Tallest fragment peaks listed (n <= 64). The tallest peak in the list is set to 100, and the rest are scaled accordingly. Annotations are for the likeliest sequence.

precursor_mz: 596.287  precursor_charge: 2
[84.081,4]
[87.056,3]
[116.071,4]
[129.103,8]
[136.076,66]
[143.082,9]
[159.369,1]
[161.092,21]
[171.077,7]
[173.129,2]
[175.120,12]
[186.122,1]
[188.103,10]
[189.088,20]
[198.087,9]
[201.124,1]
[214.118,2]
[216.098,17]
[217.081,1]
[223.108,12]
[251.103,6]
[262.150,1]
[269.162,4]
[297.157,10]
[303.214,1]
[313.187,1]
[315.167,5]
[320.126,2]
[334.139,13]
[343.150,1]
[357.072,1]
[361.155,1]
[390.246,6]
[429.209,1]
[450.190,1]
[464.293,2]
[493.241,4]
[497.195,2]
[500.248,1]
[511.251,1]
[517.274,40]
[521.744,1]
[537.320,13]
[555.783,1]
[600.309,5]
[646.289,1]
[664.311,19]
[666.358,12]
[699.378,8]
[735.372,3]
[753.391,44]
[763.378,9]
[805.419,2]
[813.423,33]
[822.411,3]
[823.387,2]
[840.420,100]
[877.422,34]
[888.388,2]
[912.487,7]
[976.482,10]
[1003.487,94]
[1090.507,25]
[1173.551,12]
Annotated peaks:
* 175.12 = y1
* 303.21 = y2
* 390.25 = y3
* 537.32 = y4
* 666.36 = y5
* 753.39 = y6
* 840.42 = y7
* 1003.49 = y8
* 189.09 = b2
* 822.41 = y7-H2O
* 493.24 = y8-H2O++
* 171.08 = b2-H2O
* 334.14 = b3-H2O
* 161.09 = a2
* 217.08 = SE internal
* 223.11 = SY-CO internal
* 251.10 = SY internal
* 84.08 = imm(K-NH3)
* 136.08 = imm(Y)
Candidate sequences:
1. TSYSSEFSKR - near certain, 99%
Elemental formula: C51H78N14O19
Backbone bonds with an ion: 8 of 9
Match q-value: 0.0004
Protein match: Exocyst complex component 7 (EXOC7, Q9UPT5)
Organism: Homo sapiens
Order not shown by the fragments: T1-S2

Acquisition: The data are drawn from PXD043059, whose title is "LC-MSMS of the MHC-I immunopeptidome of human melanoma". Sample: Homo sapiens. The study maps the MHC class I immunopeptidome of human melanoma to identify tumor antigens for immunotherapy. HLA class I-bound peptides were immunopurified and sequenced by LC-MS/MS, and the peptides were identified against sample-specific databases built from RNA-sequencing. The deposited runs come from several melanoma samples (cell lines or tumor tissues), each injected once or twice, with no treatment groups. Experimental condition: extract: MHC class I immunoprecipitated peptides. No protease was used to prepare these peptides. Instrument for these spectra: orbitrap.